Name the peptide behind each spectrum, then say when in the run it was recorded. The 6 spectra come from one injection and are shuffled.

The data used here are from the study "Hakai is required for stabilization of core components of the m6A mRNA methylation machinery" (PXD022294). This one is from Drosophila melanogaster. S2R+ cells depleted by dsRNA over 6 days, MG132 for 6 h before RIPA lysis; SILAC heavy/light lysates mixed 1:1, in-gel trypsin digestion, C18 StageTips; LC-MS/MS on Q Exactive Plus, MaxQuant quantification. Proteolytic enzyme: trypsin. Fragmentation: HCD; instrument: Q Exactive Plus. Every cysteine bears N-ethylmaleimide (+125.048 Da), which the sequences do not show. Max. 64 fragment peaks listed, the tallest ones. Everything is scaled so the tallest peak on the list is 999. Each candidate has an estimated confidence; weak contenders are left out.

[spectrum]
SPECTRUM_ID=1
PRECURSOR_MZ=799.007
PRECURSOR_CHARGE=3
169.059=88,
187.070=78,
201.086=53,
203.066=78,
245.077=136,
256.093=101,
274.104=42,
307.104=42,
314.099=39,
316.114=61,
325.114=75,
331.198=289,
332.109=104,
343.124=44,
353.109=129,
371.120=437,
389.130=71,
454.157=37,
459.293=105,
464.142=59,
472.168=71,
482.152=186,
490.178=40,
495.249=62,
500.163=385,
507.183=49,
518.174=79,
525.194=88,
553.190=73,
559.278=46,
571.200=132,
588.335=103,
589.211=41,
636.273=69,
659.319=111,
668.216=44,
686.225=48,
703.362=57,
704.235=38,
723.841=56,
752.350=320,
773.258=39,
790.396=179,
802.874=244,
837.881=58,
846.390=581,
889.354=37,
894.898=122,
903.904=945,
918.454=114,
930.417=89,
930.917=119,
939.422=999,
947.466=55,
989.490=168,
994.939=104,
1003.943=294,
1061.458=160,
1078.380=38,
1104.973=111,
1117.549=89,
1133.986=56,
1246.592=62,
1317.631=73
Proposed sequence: EGSDEADSTGEAEQAQSDEKPSK
Posterior probability: 0.99
Marked peaks:
331.198,y3
459.293,y4
588.335,y5
703.362,y6
790.396,y7
918.454,y8
989.490,y9
495.249,y9^2
1117.549,y10
559.278,y10^2
1246.592,y11
1317.631,y12
659.319,y12^2
723.841,y13^2
752.350,y14^2
802.874,y15^2
846.390,y16^2
903.904,y17^2
939.422,y18^2
1003.943,y19^2
1061.458,y20^2
1104.973,y21^2
187.070,b2
274.104,b3
389.130,b4
518.174,b5
589.211,b6
704.235,b7
1078.380,b11
837.881,y16-NH3^2
894.898,y17-H2O^2
930.417,y18-H2O^2
930.917,y18-NH3^2
994.939,y19-H2O^2
169.059,b2-H2O
256.093,b3-H2O
371.120,b4-H2O
500.163,b5-H2O
571.200,b6-H2O
686.225,b7-H2O
773.258,b8-H2O
490.178,a5
201.086,EA internal
203.066,SD internal
245.077,DE internal
314.099,SDE-H2O internal
316.114,DEA internal
332.109,SDE internal
Elution time: 26.8 minutes

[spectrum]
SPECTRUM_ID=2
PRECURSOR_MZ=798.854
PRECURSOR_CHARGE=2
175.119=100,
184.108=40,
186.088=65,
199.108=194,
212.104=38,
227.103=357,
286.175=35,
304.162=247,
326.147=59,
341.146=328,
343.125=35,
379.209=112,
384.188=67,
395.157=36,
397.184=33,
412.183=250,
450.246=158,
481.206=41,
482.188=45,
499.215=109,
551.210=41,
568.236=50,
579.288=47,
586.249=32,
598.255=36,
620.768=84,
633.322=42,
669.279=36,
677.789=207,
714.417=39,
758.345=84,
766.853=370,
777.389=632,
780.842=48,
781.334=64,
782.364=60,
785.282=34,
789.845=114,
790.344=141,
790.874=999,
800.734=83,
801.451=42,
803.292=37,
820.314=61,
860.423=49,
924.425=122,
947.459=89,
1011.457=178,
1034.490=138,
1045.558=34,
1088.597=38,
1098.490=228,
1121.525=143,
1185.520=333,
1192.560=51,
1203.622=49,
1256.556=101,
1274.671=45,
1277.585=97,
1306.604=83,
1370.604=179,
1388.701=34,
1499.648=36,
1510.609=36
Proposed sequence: PENASSSM(ox)PTEAGFR
Posterior probability: 0.99
Marked peaks:
175.119,y1
379.209,y3
450.246,y4
579.288,y5
777.389,y7
924.425,y8
1011.457,y9
1098.490,y10
1185.520,y11
1256.556,y12
1370.604,y13
1499.648,y14
227.103,b2
341.146,b3
412.183,b4
499.215,b5
586.249,b6
820.314,b8
860.423,y8-CH4SO
947.459,y9-CH4SO
1034.490,y10-CH4SO
1121.525,y11-CH4SO
1192.560,y12-CH4SO
1306.604,y13-CH4SO
395.157,b4-NH3
481.206,b5-H2O
482.188,b5-NH3
568.236,b6-H2O
803.292,b8-NH3
199.108,a2
384.188,a4
766.853,parent-CH4SO^2
789.845,parent-H2O^2
790.344,parent-NH3^2
186.088,NA internal
Elution time: 39.0 minutes

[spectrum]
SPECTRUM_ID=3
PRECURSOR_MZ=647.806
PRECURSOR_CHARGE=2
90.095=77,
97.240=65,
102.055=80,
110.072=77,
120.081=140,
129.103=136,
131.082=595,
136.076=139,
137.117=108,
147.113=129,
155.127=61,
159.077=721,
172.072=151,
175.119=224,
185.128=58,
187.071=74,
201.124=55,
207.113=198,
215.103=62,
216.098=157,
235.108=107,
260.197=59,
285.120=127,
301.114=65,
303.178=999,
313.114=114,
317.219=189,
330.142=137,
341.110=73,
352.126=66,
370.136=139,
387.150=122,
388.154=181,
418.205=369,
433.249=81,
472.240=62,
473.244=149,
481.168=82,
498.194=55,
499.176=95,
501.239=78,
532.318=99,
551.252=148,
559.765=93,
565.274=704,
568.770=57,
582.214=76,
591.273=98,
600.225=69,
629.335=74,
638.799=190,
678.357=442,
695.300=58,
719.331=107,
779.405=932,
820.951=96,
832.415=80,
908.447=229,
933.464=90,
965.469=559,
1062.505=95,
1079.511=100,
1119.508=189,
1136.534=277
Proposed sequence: SAGNGETLFDQR
Posterior probability: 0.99
Marked peaks:
175.119,y1
303.178,y2
418.205,y3
565.274,y4
678.357,y5
779.405,y6
908.447,y7
965.469,y8
1079.511,y9
1136.534,y10
568.770,y10^2
159.077,b2
216.098,b3
330.142,b4
1119.508,y10-NH3
559.765,y10-H2O^2
313.114,b4-NH3
370.136,b5-NH3
498.194,b6-H2O
499.176,b6-NH3
600.225,b7-NH3
131.082,a2
638.799,parent-H2O^2
172.072,GN internal
187.071,GE internal
301.114,NGE internal
102.055,imm E
120.081,imm F
Elution time: 54.9 minutes

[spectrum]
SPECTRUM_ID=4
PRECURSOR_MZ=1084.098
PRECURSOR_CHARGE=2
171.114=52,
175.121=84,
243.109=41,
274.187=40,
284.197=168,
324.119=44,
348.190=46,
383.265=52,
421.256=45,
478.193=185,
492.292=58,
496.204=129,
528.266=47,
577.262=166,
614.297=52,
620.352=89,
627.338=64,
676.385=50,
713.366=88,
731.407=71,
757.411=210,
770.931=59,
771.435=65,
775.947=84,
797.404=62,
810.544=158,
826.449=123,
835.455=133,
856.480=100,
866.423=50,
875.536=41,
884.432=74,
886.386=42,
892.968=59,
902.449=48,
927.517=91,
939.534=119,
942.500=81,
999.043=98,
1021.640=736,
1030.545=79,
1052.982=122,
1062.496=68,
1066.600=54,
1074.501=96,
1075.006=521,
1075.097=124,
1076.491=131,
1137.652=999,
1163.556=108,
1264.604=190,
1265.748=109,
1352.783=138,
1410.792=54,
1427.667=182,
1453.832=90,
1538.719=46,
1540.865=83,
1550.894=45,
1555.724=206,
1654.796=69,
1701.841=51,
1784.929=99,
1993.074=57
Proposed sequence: AVLVDESTSKPLAVHQAFVR
Posterior probability: 0.99
Marked peaks:
175.121,y1
274.187,y2
421.256,y3
492.292,y4
620.352,y5
757.411,y6
856.480,y7
927.517,y8
1137.652,y10
1265.748,y11
1352.783,y12
1453.832,y13
1540.865,y14
770.931,y14^2
835.455,y15^2
1784.929,y16
892.968,y16^2
942.500,y17^2
999.043,y18^2
171.114,b2
284.197,b3
383.265,b4
627.338,b6
902.449,b9
1030.545,b10
1410.792,b14
1993.074,b19
826.449,y15-H2O^2
797.404,b8-H2O
884.432,b9-H2O
1075.097,parent-H2O^2
771.435,y14^2 13C
Elution time: 79.2 minutes

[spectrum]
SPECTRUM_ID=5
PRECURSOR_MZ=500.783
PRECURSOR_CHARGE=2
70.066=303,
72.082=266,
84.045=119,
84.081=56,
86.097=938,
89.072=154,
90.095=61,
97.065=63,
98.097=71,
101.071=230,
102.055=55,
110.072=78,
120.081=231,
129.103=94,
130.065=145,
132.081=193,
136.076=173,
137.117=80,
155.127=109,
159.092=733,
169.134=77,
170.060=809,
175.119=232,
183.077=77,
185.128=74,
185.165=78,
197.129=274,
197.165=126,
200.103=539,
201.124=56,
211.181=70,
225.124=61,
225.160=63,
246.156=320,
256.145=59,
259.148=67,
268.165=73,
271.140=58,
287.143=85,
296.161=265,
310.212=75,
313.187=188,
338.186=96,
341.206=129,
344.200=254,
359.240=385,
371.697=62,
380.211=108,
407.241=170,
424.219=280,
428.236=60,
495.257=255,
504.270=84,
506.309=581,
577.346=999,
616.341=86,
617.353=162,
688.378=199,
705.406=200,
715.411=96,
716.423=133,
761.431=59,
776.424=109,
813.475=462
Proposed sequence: (pyro)-QIAQAFLAR
Posterior probability: 0.99
Marked peaks:
175.119,y1
246.156,y2
359.240,y3
506.309,y4
577.346,y5
705.406,y6
225.124,b2
296.161,b3
424.219,b4
495.257,b5
688.378,y6-NH3
380.211,y7-NH3^2
84.045,a1
197.129,a2
268.165,a3
185.128,IA internal
200.103,AQ internal
271.140,AQA internal
313.187,IAQ internal
86.097,imm L/I
101.071,imm Q
120.081,imm F
Elution time: 119.5 minutes

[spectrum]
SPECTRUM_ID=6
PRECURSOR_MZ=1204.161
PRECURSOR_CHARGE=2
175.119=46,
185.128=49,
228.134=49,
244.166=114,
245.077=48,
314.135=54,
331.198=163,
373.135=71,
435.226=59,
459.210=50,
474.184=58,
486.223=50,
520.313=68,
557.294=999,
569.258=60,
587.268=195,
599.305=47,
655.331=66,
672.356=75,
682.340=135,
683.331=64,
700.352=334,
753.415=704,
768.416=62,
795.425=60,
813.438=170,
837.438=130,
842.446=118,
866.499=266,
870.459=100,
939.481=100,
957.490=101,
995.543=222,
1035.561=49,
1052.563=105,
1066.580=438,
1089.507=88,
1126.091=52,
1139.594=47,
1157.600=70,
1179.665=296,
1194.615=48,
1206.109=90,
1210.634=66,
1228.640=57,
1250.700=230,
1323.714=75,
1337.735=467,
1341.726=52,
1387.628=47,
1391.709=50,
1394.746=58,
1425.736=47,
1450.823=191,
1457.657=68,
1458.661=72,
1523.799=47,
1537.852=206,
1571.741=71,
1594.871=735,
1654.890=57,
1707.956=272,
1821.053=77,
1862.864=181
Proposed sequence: LTDEQLLGSLSALAELPVPESPK
Posterior probability: 0.99
Marked peaks:
244.166,y2
331.198,y3
557.294,y5
753.415,y7
866.499,y8
995.543,y9
1066.580,y10
1179.665,y11
1250.700,y12
1337.735,y13
1450.823,y14
1537.852,y15
1594.871,y16
1707.956,y17
1821.053,y18
459.210,b4
587.268,b5
700.352,b6
813.438,b7
870.459,b8
957.490,b9
1157.600,b11
1228.640,b12
1341.726,b13
1654.890,b16
569.258,b5-H2O
682.340,b6-H2O
683.331,b6-NH3
795.425,b7-H2O
939.481,b9-H2O
1052.563,b10-H2O
1139.594,b11-H2O
1210.634,b12-H2O
1323.714,b13-H2O
1394.746,b14-H2O
1523.799,b15-H2O
672.356,a6
185.128,AL internal
245.077,DE internal
314.135,PES internal
373.135,DEQ internal
474.184,TDEQ internal
486.223,DEQL internal
Elution time: 153.6 minutes